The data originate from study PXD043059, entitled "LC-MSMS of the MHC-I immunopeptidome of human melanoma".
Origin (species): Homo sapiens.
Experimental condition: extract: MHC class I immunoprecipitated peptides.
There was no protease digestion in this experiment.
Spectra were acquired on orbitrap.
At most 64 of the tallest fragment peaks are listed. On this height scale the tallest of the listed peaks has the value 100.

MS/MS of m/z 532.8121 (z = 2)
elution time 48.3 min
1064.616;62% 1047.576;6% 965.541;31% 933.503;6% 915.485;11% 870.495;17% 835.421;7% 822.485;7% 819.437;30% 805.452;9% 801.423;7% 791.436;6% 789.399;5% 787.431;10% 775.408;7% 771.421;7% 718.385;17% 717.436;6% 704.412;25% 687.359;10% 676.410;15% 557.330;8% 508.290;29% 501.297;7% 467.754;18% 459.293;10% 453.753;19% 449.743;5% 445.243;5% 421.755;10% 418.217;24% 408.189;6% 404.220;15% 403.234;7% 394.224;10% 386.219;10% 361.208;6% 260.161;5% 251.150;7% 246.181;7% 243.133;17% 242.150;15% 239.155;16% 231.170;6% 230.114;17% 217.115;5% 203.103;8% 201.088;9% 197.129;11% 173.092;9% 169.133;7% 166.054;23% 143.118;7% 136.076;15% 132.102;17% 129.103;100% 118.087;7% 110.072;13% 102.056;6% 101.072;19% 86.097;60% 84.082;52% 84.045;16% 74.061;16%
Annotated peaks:
mz,ion
132.102,y1
260.161,y2
361.208,y3
557.330,y5
508.290,b4
704.412,b6
805.452,b7
403.234,b7++
242.150,y2-H2O
243.133,y2-NH3
394.224,b7-H2O++
1064.616,prec
74.061,imm T
84.045,imm E-H2O
84.082,imm K-NH3
86.097,imm L/I
101.072,imm Q
102.056,imm E
110.072,imm H
Peptide candidates:
1. KEHLPVTQI | near certain, 98%
Modified residues: none
Formula: C48H81N13O14
Error: +6.6 ppm
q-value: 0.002
Precursor neutral mass: 1063.610 Da